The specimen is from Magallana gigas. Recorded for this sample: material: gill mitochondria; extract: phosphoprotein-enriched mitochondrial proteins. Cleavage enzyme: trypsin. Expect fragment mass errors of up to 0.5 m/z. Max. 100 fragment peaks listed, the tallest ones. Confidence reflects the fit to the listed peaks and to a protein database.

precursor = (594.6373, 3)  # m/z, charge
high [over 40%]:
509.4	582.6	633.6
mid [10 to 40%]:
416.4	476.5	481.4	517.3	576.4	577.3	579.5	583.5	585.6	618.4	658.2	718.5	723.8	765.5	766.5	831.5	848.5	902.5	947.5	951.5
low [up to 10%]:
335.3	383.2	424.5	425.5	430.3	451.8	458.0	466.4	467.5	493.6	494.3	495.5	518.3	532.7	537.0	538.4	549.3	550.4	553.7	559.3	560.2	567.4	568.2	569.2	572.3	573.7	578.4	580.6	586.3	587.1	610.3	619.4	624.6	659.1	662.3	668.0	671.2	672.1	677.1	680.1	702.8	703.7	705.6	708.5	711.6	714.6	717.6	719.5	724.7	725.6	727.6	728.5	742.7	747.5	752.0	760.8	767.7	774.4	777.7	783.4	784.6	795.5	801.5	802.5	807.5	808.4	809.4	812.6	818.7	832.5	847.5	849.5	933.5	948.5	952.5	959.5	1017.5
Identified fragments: 416.4 [b7++] | 430.3 [y3] | 476.5 [y7++] | 509.4 [b8++] | 517.3 [y4] | 518.3 [y4 isotope] | 582.6 [b9++] | 618.4 [y5] | 619.4 [y5 isotope] | 624.6 [b10-H2O++] | 633.6 [b10++] | 668.0 [b11-H2O++] | 718.5 [b6] | 719.5 [b6 isotope] | 765.5 [y6] | 766.5 [y6 isotope] | 818.7 [b13++] | 831.5 [b7] | 832.5 [b7 isotope] | 951.5 [y7] | 952.5 [y7 isotope] | 1017.5 [b8]
Matches:
1) RPETSFLWFTSPWK	99%
Molecular formula: C87H120N20O21
Bond coverage: 7 of 13
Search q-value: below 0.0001
Neutral mass: 1780.890 Da